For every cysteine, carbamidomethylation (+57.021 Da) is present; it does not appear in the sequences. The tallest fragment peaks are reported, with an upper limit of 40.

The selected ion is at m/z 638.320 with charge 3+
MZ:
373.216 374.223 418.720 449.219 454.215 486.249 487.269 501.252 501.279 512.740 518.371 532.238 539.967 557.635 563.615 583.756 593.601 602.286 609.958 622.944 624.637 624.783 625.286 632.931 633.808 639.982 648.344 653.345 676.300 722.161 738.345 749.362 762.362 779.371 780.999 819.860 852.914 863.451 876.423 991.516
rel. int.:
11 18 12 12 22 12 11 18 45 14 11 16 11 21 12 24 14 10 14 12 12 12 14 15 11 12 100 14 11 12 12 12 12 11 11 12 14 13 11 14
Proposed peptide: FRENETFQNVFQPTR (prob. 90%)
Chemical formula: C85H125N25O26; Theoretical neutral mass: 1911.9228 Da; Intensity explained: 35%; Cleavages seen: 5 of 14; Protein: tRNA (guanine-N(7)-)-methyltransferase (trmB, A0A1M5GXB0); Protein positions: 10-24
Annotated peaks: 373.216 is y3; 486.249 is y8-H2O^2; 501.279 is y4; 583.756 is b9^2; 624.783 is b10-NH3^2; 625.286 is b10-NH3^2 M+1; 648.344 is y5; 676.300 is b5

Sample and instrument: The material is from Flavobacterium johnsoniae. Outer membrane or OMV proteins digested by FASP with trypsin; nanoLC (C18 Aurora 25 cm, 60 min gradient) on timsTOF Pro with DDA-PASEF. Sample details: medium: CYE medium. The protease here was trypsin. Instrument used: timsTOF Pro.